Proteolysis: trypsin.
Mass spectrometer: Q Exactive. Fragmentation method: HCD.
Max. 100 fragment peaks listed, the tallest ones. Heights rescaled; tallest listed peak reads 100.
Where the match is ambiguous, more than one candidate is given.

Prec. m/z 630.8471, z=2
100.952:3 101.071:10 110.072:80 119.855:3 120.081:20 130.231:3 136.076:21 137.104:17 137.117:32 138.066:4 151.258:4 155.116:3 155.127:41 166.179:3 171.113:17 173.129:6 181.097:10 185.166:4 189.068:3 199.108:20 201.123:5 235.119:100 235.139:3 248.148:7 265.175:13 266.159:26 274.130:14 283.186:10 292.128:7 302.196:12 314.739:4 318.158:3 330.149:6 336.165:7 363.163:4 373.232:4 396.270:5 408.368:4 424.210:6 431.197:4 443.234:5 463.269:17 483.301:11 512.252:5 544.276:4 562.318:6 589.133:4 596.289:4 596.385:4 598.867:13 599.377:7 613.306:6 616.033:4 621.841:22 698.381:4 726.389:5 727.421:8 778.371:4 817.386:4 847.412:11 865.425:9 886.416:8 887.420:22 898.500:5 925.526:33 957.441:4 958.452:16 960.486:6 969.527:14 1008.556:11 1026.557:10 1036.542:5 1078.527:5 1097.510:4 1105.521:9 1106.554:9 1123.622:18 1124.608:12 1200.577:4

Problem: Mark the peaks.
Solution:
* 101.07 = Imm-Q
* 110.07 = Imm-H
* 137.12 = y1-H2O
* 155.13 = y1
* 171.11 = internal PT-CO
* 173.13 = internal LS-CO
* 181.10 = internal PT-H2O
* 199.11 = internal PT
* 201.12 = internal LS
* 235.12 = b2
* 265.18 = y2-H2O
* 266.16 = y2-NH3
* 283.19 = y2
* 318.16 = b3-H2O
* 330.15 = internal PTM
* 336.17 = b3
* 396.27 = y3
* 424.21 = b8-H2O++
* 431.20 = internal TPTM
* 443.23 = internal PTML
* 463.27 = y8++
* 483.30 = y4
* 562.32 = y10++
* 596.39 = y5
* 621.84 = parent-H2O++
* 727.42 = y6
* 847.41 = b8-H2O
* 865.43 = b8
* 925.53 = y8
* 960.49 = b9-H2O
* 1008.56 = y9-H2O
* 1026.56 = y9
* 1106.55 = b10
* 1123.62 = y10

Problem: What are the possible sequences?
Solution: HPTPTMLSIQK[Label:13C(6)15N(2)], probability 0.99